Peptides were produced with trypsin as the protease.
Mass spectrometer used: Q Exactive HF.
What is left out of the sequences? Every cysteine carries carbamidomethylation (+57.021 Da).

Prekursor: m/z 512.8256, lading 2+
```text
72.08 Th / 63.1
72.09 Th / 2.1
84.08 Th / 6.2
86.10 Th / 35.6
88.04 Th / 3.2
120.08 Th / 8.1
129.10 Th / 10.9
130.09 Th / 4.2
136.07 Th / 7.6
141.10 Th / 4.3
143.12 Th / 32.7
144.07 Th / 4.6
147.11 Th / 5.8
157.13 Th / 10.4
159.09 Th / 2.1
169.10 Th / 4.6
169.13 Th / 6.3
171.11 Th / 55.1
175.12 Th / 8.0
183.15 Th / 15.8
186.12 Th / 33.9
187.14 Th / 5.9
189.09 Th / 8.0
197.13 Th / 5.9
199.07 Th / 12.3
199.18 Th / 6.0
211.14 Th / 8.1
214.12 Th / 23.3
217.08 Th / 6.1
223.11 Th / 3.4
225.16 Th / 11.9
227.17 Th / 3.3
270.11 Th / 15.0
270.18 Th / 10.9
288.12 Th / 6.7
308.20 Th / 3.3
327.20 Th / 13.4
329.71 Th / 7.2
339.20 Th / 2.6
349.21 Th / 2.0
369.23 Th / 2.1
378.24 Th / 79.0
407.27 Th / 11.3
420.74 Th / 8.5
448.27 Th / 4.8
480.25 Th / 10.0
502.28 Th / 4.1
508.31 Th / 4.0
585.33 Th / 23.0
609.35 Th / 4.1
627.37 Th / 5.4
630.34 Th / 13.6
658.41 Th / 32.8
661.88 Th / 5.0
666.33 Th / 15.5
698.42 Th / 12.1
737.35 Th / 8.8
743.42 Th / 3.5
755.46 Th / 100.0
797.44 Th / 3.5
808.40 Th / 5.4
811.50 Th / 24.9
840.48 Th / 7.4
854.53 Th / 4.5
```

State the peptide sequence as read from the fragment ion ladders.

For the precursor at m/z 512.8256 in charge state 2+, the neutral mass is 1023.637 Da.

y ions, from the C-terminus, starting at water plus a proton (19.018):
y1 147.11: +128.09 = K
y3 349.21: +202.10 = perhaps T + T
y4 448.27: +99.06 = V
y6 658.41: +210.14 = a mass that would fit L/I + P
y7 755.46: +97.05 = P
y8 854.53: +99.07 = V
From: last y ion; to: whole peptide (MH+); difference: 170.11 = a mass that would fit A + V, or G + L/I

b ions: N-terminus first, starting mass one proton (1.007):
b2 171.11: +170.10 = a mass that would fit A + V, or G + L/I
b3 270.18: +99.07 = V

Sequence with mass gaps: {170.10}VP{210.14}V{202.10}K.

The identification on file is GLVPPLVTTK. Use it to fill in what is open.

The gap of 170.10 is GL, calculated 170.106.
The gap of 210.14 is PL, calculated 210.137.
The gap of 202.10 is TT, calculated 202.095.
Whole peptide: calculated 1023.633 Da, measured 1023.637.

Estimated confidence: near certain, 99%
Annotation:
mz,ion
755.46,y7
378.24,y7²⁺
72.08,Imm-V
171.11,b2
86.10,Imm-L/I
658.41,y6
143.12,a2
183.15,int(PL-CO)
407.27,int(LVPP)
270.18,b3
129.10,y1-H2O
211.14,int(PL)
329.71,y6²⁺
169.13,int(VP-CO)
84.08,Imm-K-NH3
197.13,int(VP)
147.11,y1
448.27,y4
854.53,y8
130.09,y1-NH3
609.35,int(PPLVTT)
308.20,int(PPL)
369.23,y7-H2O²⁺
349.21,y3